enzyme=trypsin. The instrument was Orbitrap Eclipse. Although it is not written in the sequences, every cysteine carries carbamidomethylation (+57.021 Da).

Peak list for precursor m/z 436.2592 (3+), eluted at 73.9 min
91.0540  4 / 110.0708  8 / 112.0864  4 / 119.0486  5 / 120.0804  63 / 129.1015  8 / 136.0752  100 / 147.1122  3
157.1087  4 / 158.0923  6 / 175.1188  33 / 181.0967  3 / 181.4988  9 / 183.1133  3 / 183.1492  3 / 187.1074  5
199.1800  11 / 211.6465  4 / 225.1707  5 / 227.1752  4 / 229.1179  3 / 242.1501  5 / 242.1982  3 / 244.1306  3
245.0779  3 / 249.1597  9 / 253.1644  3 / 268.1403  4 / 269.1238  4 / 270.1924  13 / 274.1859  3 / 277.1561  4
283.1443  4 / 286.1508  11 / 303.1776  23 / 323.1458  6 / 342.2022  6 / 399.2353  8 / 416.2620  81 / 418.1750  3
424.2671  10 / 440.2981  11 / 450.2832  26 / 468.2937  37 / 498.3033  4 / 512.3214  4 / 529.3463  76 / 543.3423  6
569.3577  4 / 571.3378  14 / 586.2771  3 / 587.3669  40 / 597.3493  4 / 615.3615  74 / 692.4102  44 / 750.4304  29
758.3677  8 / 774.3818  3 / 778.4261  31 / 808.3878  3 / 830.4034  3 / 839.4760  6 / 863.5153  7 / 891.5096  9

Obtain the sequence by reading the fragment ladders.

Neutral precursor mass: 1305.756 Da, from m/z 436.2592 at charge 3+.

y series, read from the C-terminus, beginning at water plus a proton (19.018):
y1 175.1188: +156.1010 = R
y2 303.1776: +128.0588 = Q
y3 416.2620: +113.0844 = L/I
y4 529.3463: +113.0843 = L/I
y5 692.4102: +163.0639 = Y
y6 839.4760: +147.0658 = F
Delta mass, final y ion to intact peptide (MH+): 467.29 = a gap of unknown composition

The b ions, taken from the N-terminus, build up from a proton (1.007):
b2 270.1924: +269.1851 = a gap that may be L/I + R (this step gives no order)
b4 468.2937: +198.1013 = a gap that may be P + T (this step gives no order)
b5 615.3615: +147.0678 = F
b6 778.4261: +163.0646 = Y
b7 891.5096: +113.0835 = L/I
Delta mass, final b ion to full peptide (MH+ minus water): 397.24 = a gap of unknown composition

Partial sequence: {269.1851}{198.1013}FYLLQR. Read L as L or I.

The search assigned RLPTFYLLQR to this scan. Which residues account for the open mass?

269.1851 = RL (calculated 269.185)
198.1013 = PT (calculated 198.100)
The whole peptide comes to 1305.756 Da, against 1305.756 measured.

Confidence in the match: almost certain
Ions assigned: 136.0752 (Imm-Y), 416.2620 (y3), 529.3463 (y4), 615.3615 (b5), 120.0804 (Imm-F), 692.4102 (y5), 587.3669 (a5), 468.2937 (b4), 175.1188 (y1), 778.4261 (b6), 750.4304 (a6), 450.2832 (b4-H2O), 303.1776 (y2), 270.1924 (b2), 440.2981 (a4), 199.1800 (int(LL-CO)), 286.1508 (y2-NH3), 249.1597 (int(YL-CO)), 891.5096 (b7), 399.2353 (y3-NH3), 863.5153 (a7), 839.4760 (y6), 158.0923 (y1-NH3), 242.1501 (int(LQ)), 227.1752 (int(LL)), 277.1561 (int(YL)), 157.1087 (y1-H2O), 597.3493 (b5-H2O), 512.3214 (y4-NH3), 112.0864 (Imm-R-NH3), 253.1644 (b2-NH3), 242.1982 (a2)